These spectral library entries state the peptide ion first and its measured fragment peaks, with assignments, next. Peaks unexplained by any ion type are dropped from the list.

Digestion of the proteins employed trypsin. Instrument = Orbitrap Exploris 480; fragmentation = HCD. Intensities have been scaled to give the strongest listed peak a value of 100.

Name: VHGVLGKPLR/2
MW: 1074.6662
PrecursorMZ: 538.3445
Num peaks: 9
110.072 45 Imm-H
175.120 77 y1
237.136 47 b2
288.203 15 y2
294.159 14 b3
488.809 74 y9++
570.376 22 y5
683.465 23 y6
839.552 100 y8
P(correct): 0.99